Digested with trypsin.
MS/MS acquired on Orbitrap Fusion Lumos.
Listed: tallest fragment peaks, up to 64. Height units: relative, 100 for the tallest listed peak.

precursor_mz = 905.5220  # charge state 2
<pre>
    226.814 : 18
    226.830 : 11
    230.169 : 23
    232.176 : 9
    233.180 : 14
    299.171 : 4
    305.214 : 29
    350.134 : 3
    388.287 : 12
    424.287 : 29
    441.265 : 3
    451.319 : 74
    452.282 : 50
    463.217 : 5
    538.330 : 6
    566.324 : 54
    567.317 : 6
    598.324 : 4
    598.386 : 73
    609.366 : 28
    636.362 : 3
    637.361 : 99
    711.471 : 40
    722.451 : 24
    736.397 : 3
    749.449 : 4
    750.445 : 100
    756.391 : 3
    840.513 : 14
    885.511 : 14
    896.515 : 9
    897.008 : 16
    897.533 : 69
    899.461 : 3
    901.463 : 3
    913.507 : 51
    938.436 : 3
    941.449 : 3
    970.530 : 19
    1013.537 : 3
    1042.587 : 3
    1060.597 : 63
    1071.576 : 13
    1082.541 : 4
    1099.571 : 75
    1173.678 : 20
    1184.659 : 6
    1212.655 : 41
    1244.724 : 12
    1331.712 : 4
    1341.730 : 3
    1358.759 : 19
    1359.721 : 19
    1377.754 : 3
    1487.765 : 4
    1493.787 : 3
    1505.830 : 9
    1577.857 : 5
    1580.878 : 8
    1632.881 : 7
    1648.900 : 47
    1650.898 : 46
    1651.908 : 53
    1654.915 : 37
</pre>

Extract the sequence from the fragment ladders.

The precursor appears at m/z 905.5220 with charge 2+; its neutral mass is 1809.029 Da.

y-ion series, C-terminus onward, starting at 19.018 (water plus a proton):
y1 451.319: +432.301 = K(+304.21)
y2 598.386: +147.067 = F
y3 711.471: +113.085 = L/I
y4 840.513: +129.042 = E
y5 897.533: +57.020 = G
y6 1060.597: +163.064 = Y
y7 1173.678: +113.081 = L/I
y8 1244.724: +71.046 = A
y9 1358.759: +114.035 = N
Between the last y ion and the whole peptide (MH+): 451.28 = F with the terminal +304.21

The b series is read from the N-terminus and starts from a proton (1.007):
b1 452.282: +451.275 = F with the terminal +304.21
b2 566.324: +114.042 = N
b3 637.361: +71.037 = A
b4 750.445: +113.084 = L/I
b5 913.507: +163.062 = Y
b6 970.530: +57.023 = G
b7 1099.571: +129.041 = E
b8 1212.655: +113.084 = L/I
b9 1359.721: +147.066 = F
What is left from the last b ion to MH+ less water: 432.31 = K(+304.21)

The assignment is [+304.2071]-FNALYGEIFK[+304.2071], and calculation gives its mass as 1809.032 Da. These steps cannot tell L from I.

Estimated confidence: 0.99
Annotated peaks: 299.171 (internal-NAL) | 305.214 (cleaved tag) | 350.134 (internal-YGE) | 424.287 (a(1)+) | 451.319 (y(1)+) | 452.282 (b(1)+) | 463.217 (internal-LYGE) | 538.330 (a(2)+) | 566.324 (b(2)+) | 598.386 (y(2)+) | 609.366 (a(3)+) | 637.361 (b(3)+) | 711.471 (y(3)+) | 722.451 (a(4)+) | 750.445 (b(4)+) | 840.513 (y(4)+) | 885.511 (a(5)+) | 896.515 (precursor-H2O++) | 897.008 (precursor-NH3++) | 897.533 (y(5)+) | 913.507 (b(5)+) | 970.530 (b(6)+) | 1042.587 (y(6)-H2O+) | 1060.597 (y(6)+) | 1071.576 (a(7)+) | 1082.541 (b(7)-NH3+) | 1099.571 (b(7)+) | 1173.678 (y(7)+) | 1184.659 (a(8)+) | 1212.655 (b(8)+) | 1244.724 (y(8)+) | 1358.759 (y(9)+) | 1359.721 (b(9)+)